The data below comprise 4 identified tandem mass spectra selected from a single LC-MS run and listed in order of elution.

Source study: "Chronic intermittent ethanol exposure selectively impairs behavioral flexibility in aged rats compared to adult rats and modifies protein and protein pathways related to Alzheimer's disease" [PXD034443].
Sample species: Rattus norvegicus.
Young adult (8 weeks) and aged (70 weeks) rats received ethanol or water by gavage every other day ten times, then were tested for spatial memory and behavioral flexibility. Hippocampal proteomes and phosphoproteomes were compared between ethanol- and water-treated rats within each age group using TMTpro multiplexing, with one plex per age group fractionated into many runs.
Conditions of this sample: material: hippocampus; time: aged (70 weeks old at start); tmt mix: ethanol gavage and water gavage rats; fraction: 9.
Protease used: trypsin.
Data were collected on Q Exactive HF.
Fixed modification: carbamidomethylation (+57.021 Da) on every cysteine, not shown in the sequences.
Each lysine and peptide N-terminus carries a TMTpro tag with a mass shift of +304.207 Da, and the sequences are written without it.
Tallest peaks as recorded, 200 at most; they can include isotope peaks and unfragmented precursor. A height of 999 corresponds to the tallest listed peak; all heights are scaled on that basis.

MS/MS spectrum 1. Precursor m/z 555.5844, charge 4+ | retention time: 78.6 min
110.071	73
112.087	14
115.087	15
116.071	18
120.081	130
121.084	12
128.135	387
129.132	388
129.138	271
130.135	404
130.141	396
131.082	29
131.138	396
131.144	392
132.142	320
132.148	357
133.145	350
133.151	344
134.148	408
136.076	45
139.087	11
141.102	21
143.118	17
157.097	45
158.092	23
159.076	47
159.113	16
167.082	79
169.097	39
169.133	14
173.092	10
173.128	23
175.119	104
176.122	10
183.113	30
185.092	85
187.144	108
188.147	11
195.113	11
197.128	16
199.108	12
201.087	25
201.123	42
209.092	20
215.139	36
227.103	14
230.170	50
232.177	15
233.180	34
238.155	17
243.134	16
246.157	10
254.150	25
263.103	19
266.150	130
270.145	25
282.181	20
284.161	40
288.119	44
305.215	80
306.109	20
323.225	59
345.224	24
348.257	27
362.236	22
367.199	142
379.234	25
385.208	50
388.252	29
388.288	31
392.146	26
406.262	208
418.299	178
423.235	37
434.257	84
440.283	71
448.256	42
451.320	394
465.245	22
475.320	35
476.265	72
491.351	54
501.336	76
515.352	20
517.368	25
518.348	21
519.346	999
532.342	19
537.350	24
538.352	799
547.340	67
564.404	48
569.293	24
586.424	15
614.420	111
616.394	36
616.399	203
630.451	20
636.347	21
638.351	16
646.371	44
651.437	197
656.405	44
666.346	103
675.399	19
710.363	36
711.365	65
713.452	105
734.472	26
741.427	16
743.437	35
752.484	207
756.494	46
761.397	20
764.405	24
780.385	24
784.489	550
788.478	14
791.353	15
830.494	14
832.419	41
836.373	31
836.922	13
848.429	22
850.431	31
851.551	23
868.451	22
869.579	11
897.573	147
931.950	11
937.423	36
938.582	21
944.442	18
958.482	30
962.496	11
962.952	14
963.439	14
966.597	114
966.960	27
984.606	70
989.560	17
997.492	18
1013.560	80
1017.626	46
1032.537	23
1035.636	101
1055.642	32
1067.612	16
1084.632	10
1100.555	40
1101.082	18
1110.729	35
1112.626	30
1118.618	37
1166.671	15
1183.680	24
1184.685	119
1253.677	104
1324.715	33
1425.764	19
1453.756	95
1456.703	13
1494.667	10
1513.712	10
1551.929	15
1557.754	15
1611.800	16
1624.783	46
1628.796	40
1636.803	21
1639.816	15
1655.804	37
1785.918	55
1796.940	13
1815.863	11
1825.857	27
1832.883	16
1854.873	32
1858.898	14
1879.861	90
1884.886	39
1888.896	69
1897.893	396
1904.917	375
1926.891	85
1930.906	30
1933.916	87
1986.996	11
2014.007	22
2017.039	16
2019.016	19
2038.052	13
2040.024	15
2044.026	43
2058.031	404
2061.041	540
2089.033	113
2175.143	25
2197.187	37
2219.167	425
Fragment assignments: y1 +K at 451.32, y2 +S at 538.35, y3 +L at 651.44, y4 +T at 752.48, y5 +V at 851.55, y6 +S at 938.58, y7 +P at 1035.64, b1 +T at 406.26, b2 +L at 519.35, b3 +P at 616.40, b4 +P at 713.45, b5 +A at 784.49, b6 +I at 897.57, b7 +S at 984.61, b8 +A at 1055.64, b9 +E at 1184.69, y4-H2O at 734.47, y7-H2O at 1017.63, b2-H2O at 501.34, b7-H2O at 966.60, b9-H2O at 1166.67, a2 at 491.35, a5 at 756.49, a6 at 869.58, int. SA-CO at 131.08, int. PA-CO at 141.10, int. PS-CO at 157.10, int. SA at 159.08, int. PS-H2O at 167.08, int. PA at 169.10, int. AE-CO at 173.09, int. IS-CO at 173.13, int. IS-H2O at 183.11, int. PS at 185.09, int. TL-CO at 187.14, int. PP at 195.11, int. TL-H2O at 197.13, int. EP-CO at 199.11, int. AE at 201.09, int. IS at 201.12, int. EP-H2O at 209.09, int. TL at 215.14, int. EP at 227.10, int. PPA at 266.15, int. PAI at 282.18, int. PSV at 284.16, int. SAE at 288.12, int. LPPA at 379.23, int. PSVT at 385.21, int. PAISAE at 569.29, intact tag at 305.22, tag reporter at 128.14, tag reporter at 129.13, tag reporter at 129.14, tag reporter at 130.14, tag reporter at 130.14, tag reporter at 131.14, tag reporter at 131.14, tag reporter at 132.14, tag reporter at 132.15, tag reporter at 133.15, tag reporter at 133.15, tag reporter at 134.15, int. TL-CO M+1 at 188.15
Candidate sequences:
* TLPPAISAEPSVTLSK (almost certain, 99%)
Error: +0.7 ppm | Protein match: Protein LYRIC (Mtdh, Q9Z1W6) | Protein positions: 510-525 | Neutral mass: 2218.308 Da | Stretches of unproven order: none

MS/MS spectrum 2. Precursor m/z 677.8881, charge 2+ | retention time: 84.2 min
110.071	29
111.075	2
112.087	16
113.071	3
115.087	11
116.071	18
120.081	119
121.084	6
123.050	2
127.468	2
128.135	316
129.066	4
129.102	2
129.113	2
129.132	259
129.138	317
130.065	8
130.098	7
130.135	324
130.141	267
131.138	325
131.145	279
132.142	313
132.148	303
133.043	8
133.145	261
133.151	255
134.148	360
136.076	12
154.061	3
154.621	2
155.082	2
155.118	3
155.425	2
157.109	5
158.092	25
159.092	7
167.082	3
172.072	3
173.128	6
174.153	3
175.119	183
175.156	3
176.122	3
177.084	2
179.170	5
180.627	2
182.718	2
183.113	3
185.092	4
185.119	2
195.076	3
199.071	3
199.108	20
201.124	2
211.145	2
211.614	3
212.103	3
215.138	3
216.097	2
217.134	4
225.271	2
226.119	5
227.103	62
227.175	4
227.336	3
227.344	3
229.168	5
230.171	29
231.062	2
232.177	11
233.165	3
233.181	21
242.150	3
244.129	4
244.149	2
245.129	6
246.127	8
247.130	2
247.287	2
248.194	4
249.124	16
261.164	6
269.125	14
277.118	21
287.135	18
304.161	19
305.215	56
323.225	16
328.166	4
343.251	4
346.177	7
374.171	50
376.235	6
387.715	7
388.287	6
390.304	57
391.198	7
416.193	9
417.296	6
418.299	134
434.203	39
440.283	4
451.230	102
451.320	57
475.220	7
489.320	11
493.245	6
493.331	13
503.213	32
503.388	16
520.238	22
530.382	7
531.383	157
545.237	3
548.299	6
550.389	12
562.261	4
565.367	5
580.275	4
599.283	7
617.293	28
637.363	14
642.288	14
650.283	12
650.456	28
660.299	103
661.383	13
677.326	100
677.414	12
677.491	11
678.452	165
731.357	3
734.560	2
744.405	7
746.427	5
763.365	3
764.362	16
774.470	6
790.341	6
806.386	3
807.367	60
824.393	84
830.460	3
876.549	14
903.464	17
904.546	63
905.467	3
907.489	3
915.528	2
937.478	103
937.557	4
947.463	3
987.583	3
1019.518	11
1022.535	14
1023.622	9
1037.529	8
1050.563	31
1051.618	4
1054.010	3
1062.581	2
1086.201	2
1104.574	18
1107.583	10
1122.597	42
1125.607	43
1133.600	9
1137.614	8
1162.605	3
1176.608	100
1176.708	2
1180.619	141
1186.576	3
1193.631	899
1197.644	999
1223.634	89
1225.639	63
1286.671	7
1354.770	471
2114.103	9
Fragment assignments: y1 +R at 175.12, y2 +E at 304.16, y3 +F at 451.23, y4 +E at 580.28, y6 +FP at 824.39, y7 +I at 937.48, b1 +L at 418.30, b2 +I at 531.38, b5 +FPE at 904.55, b6 +F at 1051.62, y1-H2O at 157.11, y1-NH3 at 158.09, y2-NH3 at 287.14, y3-NH3 at 434.20, y4-H2O at 562.26, y5-NH3 at 660.30, y6-H2O at 806.39, y6-NH3 at 807.37, a1 at 390.30, a2 at 503.39, a3 at 650.46, a5 at 876.55, a6 at 1023.62, precursor at 1354.77, int. FPE at 374.17, int. PEFE at 503.21, Imm-R-NH3 at 112.09, Imm-F at 120.08, Imm-R at 129.11, intact tag at 305.22, tag reporter at 128.14, tag reporter at 129.13, tag reporter at 129.14, tag reporter at 130.14, tag reporter at 130.14, tag reporter at 131.14, tag reporter at 131.15, tag reporter at 132.14, tag reporter at 132.15, tag reporter at 133.15, tag reporter at 133.15, tag reporter at 134.15, Imm-F M+1 at 121.08, y1 M+1 at 176.12
Candidate sequences:
* LIFPEFER (almost certain, 99%)
Error: -0.1 ppm | Neutral mass: 1353.762 Da | Stretches of unproven order: F3-P4

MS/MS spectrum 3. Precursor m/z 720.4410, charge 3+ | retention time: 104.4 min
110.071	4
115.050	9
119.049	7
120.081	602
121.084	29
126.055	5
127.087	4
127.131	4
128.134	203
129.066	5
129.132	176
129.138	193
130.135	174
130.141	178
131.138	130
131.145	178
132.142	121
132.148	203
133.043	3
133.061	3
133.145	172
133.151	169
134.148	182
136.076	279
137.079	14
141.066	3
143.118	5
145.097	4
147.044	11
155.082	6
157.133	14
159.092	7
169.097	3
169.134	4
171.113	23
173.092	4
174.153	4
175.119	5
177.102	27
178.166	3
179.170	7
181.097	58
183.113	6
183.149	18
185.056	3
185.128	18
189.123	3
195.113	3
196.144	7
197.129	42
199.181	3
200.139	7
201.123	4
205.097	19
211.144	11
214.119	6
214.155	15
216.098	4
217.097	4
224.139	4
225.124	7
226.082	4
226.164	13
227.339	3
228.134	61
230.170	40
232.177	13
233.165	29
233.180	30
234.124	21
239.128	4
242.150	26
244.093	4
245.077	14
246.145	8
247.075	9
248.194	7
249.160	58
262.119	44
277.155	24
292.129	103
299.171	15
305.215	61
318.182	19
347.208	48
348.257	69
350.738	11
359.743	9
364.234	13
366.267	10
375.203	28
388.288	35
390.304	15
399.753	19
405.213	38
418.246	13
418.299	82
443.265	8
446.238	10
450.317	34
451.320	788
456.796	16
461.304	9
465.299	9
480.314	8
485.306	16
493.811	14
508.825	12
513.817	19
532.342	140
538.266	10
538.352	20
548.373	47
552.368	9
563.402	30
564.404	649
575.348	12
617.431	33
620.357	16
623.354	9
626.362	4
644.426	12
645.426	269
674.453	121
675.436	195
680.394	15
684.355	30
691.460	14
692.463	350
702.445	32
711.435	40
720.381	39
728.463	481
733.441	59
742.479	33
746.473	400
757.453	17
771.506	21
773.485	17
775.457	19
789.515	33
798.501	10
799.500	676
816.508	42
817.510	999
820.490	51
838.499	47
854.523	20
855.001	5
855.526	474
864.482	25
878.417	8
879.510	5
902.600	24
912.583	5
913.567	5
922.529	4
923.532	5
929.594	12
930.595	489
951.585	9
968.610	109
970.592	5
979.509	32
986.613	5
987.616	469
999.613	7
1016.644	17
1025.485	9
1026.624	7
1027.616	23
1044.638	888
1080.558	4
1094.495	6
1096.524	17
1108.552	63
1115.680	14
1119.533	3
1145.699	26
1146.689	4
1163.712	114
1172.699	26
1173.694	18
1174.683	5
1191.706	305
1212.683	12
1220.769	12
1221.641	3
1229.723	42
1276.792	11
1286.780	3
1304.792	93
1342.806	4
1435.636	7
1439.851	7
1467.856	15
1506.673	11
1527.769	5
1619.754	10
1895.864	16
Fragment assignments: y1 +K at 451.32, y1^2 at 226.16, y2 +L at 564.40, y3 +Q at 692.46, y4 +Y at 855.53, y5 +L at 968.61, y6 +F at 1115.68, y7 +G at 1172.70, y8 +G at 1229.72, y9 +L at 1342.81, b1 +L at 418.30, b2 +N at 532.34, b3 +L at 645.43, b4 +T at 746.47, b5 +A at 817.51, b6 +L at 930.60, b7 +G at 987.62, b8 +G at 1044.64, b9 +F at 1191.71, b10 +L at 1304.79, b11 +Y at 1467.86, y3-H2O at 674.45, y3-NH3 at 675.44, y4-NH3 at 838.50, y5-NH3 at 951.59, b4-H2O at 728.46, b5-H2O at 799.50, b6-H2O at 912.58, b6-NH3 at 913.57, b7-NH3 at 970.59, b8-H2O at 1026.62, b8-NH3 at 1027.62, b9-NH3 at 1174.68, b10-H2O at 1286.78, a1 at 390.30, a3 at 617.43, a5 at 789.52, a6 at 902.60, a8 at 1016.64, a9 at 1163.71, a10 at 1276.79, a11 at 1439.85, int. GG at 115.05, int. LG-CO at 143.12, int. TA-CO at 145.10, int. TA-H2O at 155.08, int. AL-CO at 157.13, int. LG at 171.11, int. TA at 173.09, int. GF-CO at 177.10, int. AL at 185.13, int. NL-CO at 200.14, int. GF at 205.10, int. QL-CO at 214.16, int. NL at 228.13, int. QL at 242.15, int. LY-CO at 249.16, int. GGF at 262.12, int. LY at 277.16, int. YQ at 292.13, int. ALGG at 299.17, int. GFL at 318.18, int. LGGF at 375.20, int. LYQ at 405.21, Imm-F at 120.08, Imm-Y at 136.08, intact tag at 305.22, tag reporter at 127.13, tag reporter at 128.13, tag reporter at 129.13, tag reporter at 129.14, tag reporter at 130.14, tag reporter at 130.14, tag reporter at 131.14, tag reporter at 131.15, tag reporter at 132.14, tag reporter at 132.15, tag reporter at 133.15, tag reporter at 133.15, tag reporter at 134.15, Imm-F M+1 at 121.08, Imm-Y M+1 at 137.08, y7 M+1 at 1173.69
Candidate sequences:
* LNLTALGGFLYQLK (almost certain, 99%)
Error: +0.0 ppm | Neutral mass: 2158.301 Da | Stretches of unproven order: none

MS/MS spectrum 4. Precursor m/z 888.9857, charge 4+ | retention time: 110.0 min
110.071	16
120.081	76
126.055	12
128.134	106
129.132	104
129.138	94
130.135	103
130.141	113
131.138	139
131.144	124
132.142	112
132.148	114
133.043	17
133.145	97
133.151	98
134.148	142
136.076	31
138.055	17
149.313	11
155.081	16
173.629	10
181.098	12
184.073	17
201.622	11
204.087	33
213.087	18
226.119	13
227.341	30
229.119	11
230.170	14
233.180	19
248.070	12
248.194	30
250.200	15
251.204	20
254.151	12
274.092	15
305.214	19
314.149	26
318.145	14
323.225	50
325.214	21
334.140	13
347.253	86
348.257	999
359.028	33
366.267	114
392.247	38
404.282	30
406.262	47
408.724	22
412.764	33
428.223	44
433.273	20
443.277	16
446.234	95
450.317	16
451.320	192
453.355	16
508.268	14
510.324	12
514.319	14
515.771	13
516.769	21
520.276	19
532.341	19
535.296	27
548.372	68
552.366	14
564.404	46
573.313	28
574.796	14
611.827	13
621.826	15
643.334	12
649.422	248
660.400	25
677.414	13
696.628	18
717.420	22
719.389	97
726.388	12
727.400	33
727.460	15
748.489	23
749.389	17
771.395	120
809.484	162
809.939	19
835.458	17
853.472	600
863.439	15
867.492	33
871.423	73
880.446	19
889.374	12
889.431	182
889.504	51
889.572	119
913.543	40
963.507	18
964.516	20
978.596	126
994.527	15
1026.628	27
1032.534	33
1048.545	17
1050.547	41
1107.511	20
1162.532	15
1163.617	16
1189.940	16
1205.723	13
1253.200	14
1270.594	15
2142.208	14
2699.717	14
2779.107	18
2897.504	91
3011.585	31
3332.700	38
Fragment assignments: y1 +K at 451.32, y2 +T at 552.37, y3 +P at 649.42, y3^2 at 325.21, y4 +V at 748.49, b1 +T at 406.26, b4 +PDT at 719.39, b6 +PF at 963.51, b7 +S at 1050.55, b8 +L at 1163.62, b7-H2O at 1032.53, Imm-F at 120.08, Imm-Y at 136.08, intact tag at 305.21, tag reporter at 128.13, tag reporter at 129.13, tag reporter at 129.14, tag reporter at 130.14, tag reporter at 130.14, tag reporter at 131.14, tag reporter at 131.14, tag reporter at 132.14, tag reporter at 132.15, tag reporter at 133.15, tag reporter at 133.15, tag reporter at 134.15, b6 M+1 at 964.52
Candidate sequences:
* TPDTPFSLFEGMAGTIYFLADLLVPTK (highly likely, 90%)
Error: +0.4 ppm | Protein match: Glutathione S-transferase LANCL1 (Lancl1, Q9QX69) | Protein positions: 365-391 | Neutral mass: 3551.914 Da | Stretches of unproven order: P2-T4, P5-F6, F9-L23